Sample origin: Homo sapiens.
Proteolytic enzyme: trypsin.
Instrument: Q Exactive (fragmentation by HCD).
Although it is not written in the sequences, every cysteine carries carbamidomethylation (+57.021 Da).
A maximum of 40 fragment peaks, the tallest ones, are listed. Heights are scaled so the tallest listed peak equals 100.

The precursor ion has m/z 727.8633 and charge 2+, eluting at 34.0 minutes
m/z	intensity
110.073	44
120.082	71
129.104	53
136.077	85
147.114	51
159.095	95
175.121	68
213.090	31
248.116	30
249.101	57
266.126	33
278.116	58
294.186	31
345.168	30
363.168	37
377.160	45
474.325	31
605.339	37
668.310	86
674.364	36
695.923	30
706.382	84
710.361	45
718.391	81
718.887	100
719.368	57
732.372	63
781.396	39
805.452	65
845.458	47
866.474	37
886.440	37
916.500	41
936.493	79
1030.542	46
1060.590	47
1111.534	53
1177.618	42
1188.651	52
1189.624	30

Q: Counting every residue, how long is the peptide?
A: 12 residues.

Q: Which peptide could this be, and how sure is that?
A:
- YNFNAINNSEIR, 0.99

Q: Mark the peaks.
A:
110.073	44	unassigned
120.082	71	immonium F
129.104	53	unassigned
136.077	85	immonium Y
147.114	51	unassigned
159.095	95	unassigned
175.121	68	y(1)
213.090	31	unassigned
248.116	30	unassigned
249.101	57	unassigned
266.126	33	unassigned
278.116	58	b(2)
294.186	31	unassigned
345.168	30	unassigned
363.168	37	unassigned
377.160	45	unassigned
474.325	31	unassigned
605.339	37	unassigned
668.310	86	unassigned
674.364	36	unassigned
695.923	30	unassigned
706.382	84	unassigned
710.361	45	unassigned
718.391	81	unassigned
718.887	100	unassigned
719.368	57	unassigned
732.372	63	y(6)
781.396	39	unassigned
805.452	65	unassigned
845.458	47	y(7)
866.474	37	unassigned
886.440	37	unassigned
916.500	41	y(8)
936.493	79	unassigned
1030.542	46	y(9)
1060.590	47	unassigned
1111.534	53	unassigned
1177.618	42	y(10)
1188.651	52	unassigned
1189.624	30	unassigned

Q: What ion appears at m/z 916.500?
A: m/z 916.500, ion y(8), the last 8 residues (AINNSEIR), charge 1+.

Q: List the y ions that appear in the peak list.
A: y1, y6, y7, y8, y9 and y10.

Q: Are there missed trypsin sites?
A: Missed sites: 0.